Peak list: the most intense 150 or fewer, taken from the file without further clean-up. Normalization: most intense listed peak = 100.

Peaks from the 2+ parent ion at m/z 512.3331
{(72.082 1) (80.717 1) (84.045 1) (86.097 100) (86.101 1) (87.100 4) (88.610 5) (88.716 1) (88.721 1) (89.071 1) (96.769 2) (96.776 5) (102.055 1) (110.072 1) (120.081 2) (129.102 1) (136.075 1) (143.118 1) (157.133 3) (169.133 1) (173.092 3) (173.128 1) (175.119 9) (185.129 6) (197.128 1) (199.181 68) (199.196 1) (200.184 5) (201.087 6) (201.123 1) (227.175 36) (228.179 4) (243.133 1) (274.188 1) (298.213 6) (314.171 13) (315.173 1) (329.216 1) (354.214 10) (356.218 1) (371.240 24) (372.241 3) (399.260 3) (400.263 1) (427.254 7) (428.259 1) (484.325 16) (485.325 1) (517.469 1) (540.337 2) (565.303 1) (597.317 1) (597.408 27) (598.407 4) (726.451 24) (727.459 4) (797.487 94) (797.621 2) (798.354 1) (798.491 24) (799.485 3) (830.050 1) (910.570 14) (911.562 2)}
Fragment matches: 175.119 is y1 +R, 274.188 is y2 +V, 371.240 is y3 +P, 484.325 is y4 +I, 597.408 is y5 +L, 726.451 is y6 +E, 797.487 is y7 +A, 910.570 is y8 +L, 227.175 is b2 +IL, 298.213 is b3 +A, 427.254 is b4 +E, 540.337 is b5 +L, 354.214 is y3-NH3, 199.181 is a2, 399.260 is a4, 157.133 is LA-CO internal, 169.133 is PV-CO internal, 173.092 is AE-CO internal, 185.129 is LA internal, 197.128 is PV internal, 201.087 is AE internal, 243.133 is EL internal, 314.171 is LAE internal, 356.218 is ELI internal, 72.082 is imm(V), 84.045 is imm(E-H2O), 86.097 is imm(L/I), 102.055 is imm(E), 87.100 is imm(L/I) isotope, 200.184 is a2 isotope, 228.179 is b2 isotope, 315.173 is LAE internal isotope, 372.241 is y3 isotope, 400.263 is a4 isotope, 428.259 is b4 isotope, 485.325 is y4 isotope, 598.407 is y5 isotope, 727.459 is y6 isotope, 798.491 is y7 isotope
Likeliest peptide: ILAELIPVR, 0.99
Mods: none
Formula: C48H86N12O12
Calculated monoisotopic mass: 1022.6488 Da
Precursor mass error: +2.8 ppm
Neutral mass: 1022.652 Da
Order not fixed by the main ion series: none

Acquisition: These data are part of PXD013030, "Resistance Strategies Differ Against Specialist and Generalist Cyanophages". Experimental condition: organism: Synechococcus; treatment: cyanophage infection. Proteolysis was carried out with trypsin. Instrument: Q Exactive, HCD.